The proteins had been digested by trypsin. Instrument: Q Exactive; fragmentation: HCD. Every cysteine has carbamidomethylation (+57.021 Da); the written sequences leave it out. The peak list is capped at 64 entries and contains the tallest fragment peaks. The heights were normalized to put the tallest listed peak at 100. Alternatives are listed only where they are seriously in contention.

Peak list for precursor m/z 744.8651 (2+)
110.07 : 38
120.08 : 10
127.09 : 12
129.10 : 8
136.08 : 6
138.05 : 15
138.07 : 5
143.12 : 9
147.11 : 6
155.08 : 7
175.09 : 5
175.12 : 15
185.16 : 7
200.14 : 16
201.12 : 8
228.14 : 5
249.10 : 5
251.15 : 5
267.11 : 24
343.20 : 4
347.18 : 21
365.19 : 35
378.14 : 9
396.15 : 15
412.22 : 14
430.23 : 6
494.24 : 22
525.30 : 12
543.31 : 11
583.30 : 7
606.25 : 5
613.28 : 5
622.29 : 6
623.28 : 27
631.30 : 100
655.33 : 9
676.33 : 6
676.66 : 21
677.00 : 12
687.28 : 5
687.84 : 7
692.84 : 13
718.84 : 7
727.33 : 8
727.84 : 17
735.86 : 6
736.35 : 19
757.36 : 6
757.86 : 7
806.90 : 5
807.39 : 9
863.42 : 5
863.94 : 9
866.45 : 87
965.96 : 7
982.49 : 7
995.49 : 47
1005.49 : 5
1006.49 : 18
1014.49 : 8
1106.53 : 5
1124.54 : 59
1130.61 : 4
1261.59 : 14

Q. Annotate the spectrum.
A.
mz,ion
110.07,Imm-H
120.08,Imm-F
175.12,y1
200.14,a2
228.14,b2
249.10,internal HE-18
251.15,internal LH
267.11,internal HE
347.18,b3-18
365.19,b3
378.14,internal HEE-18
396.15,internal HEE
494.24,b4
583.30,y4
606.25,b5-17
622.29,y10-18^2+
623.28,b5
631.30,y10^2+
687.84,y11^2+
735.86,p-18^2+
736.35,p-17^2+
866.45,y7
995.49,y8
1106.53,y9-18
1124.54,y9
1261.59,y10

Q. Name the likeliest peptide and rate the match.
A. NLHEEPSVFNFR - firm, 99%

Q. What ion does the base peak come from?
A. For m/z 631.30, the assignment is y10^2+: the last 10 residues (HEEPSVFNFR), charge 2+.

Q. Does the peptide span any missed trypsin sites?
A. Count: 0.

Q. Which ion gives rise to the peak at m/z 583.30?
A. You are looking at y4 at m/z 583.30, which corresponds to the last 4 residues (FNFR), charge 1+.